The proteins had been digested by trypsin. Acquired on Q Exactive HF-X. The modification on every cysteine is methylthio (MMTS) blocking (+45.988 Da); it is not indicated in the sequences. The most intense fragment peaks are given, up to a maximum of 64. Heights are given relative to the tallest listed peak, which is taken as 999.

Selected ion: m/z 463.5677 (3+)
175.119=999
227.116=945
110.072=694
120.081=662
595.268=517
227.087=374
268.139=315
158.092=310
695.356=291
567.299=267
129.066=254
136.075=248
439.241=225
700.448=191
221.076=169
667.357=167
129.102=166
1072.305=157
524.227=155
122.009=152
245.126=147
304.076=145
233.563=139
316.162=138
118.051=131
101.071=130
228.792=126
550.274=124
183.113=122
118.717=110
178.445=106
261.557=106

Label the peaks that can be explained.
a1 (101.071); y1-17 (158.092); y1 (175.119); b2-17 (268.139); b4 (439.241); y4 (524.227); b5-17 (550.274); b5 (567.299); y5 (595.268); b6 (695.356)

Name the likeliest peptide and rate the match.
QRPGQQVATCVR (confidence 0.99)

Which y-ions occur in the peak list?
y1, y4 and y5.

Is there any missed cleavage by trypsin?
Missed cleavages: none.

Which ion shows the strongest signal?
The peak at m/z 175.119 is assigned to y1, which represents the last residue (R), charge 1+.

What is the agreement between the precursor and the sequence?
The theoretical m/z is 463.5677, which gives an error of 0.0 ppm.